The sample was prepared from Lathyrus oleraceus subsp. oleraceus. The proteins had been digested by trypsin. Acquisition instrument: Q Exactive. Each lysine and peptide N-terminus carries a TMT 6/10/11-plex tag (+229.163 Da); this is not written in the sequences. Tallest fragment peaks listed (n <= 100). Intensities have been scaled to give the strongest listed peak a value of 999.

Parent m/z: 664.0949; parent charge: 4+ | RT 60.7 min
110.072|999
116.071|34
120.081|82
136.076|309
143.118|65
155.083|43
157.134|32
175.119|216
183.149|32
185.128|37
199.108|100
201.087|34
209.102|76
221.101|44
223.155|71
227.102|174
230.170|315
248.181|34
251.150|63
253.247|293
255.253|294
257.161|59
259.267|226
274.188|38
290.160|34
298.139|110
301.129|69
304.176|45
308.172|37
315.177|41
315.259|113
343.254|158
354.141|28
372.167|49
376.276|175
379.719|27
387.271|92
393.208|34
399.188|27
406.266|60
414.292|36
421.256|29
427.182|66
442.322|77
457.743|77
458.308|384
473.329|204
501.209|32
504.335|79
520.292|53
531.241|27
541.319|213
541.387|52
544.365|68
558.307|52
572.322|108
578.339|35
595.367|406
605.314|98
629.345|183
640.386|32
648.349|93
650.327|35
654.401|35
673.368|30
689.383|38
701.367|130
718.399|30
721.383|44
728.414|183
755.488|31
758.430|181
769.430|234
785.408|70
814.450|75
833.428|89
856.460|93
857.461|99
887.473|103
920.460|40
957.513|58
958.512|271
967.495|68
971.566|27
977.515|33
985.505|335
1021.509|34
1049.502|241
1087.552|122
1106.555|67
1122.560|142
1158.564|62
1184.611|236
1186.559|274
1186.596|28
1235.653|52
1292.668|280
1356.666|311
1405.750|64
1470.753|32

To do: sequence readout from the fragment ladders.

Since the precursor at m/z 664.0949 has charge 4+, its neutral mass is 2652.350 Da.

y ladder, read from the C-terminal end, beginning with water plus a proton (19.018):
y1 175.119: +156.101 = R
y2 274.188: +99.069 = V
y3 387.271: +113.083 = L/I
y4 458.308: +71.037 = A
y5 595.367: +137.059 = H
y6 758.430: +163.063 = Y
y7 887.473: +129.043 = E
y8 958.512: +71.039 = A
y9 1087.552: +129.040 = E
y10 1184.611: +97.059 = P
Interval from the last y ion to the full peptide (MH+): 1468.75 = unidentified residues

b ions in order from the N-terminus, measured from a proton (1.007):
b1 343.254: +342.247 = L/I with the terminal +229.16
b3 605.314: +262.060 = a gap, perhaps D + M(+15.99)
b4 718.399: +113.085 = L/I
b5 833.428: +115.029 = D
b6 920.460: +87.032 = S
b7 1049.502: +129.042 = E
b8 1186.559: +137.057 = H
b10 1356.666: +170.107 = a gap, perhaps A + V, or G + L/I

Across the two ladders, b 1356.666 to the complement of y 1184.611: 113.09 = L/I

These singly charged ions give only part of the sequence: L[262.060]LDSEH[170.107]LPEAEYHALVR. Read L as L or I.

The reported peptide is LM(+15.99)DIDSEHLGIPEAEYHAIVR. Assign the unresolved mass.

262.060 = M(+15.99)D (calculated 262.062)
170.107 = LG (calculated 170.106)
Its calculated mass is 2652.342 Da, and the precursor gives 2652.350.

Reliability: 0.99
Fragment ions:
  110.072 imm H
  136.076 imm Y
  157.134 int AI-CO
  175.119 y1
  185.128 int AI
  199.108 int PE-CO
  201.087 int EA
  209.102 int HA
  223.155 int HL-CO
  227.102 int PE
  230.170 cleaved tag
  251.150 int HL
  257.161 y2-NH3
  274.188 y2
  298.139 int PEA
  301.129 int YH
  308.172 int HLG
  315.259 a1
  343.254 b1
  354.141 int SEH
  372.167 int YHA
  379.719 y6 2+
  387.271 y3
  421.256 int HLGI
  427.182 int PEAE
  458.308 y4
  501.209 int AEYH
  541.319 b3-CH4SO
  578.339 y5-NH3
  595.367 y5
  605.314 b3
  650.327 b9 2+
  654.401 b4-CH4SO
  718.399 b4
  758.430 y6
  769.430 b5-CH4SO
  833.428 b5
  856.460 b6-CH4SO
  857.461 b6-CH4SO isotope
  887.473 y7
  920.460 b6
  958.512 y8
  985.505 b7-CH4SO
  1021.509 a7
  1049.502 b7
  1087.552 y9
  1122.560 b8-CH4SO
  1158.564 a8
  1184.611 y10
  1186.559 b8
  1235.653 b9-CH4SO
  1292.668 b10-CH4SO
  1356.666 b10
  1405.750 b11-CH4SO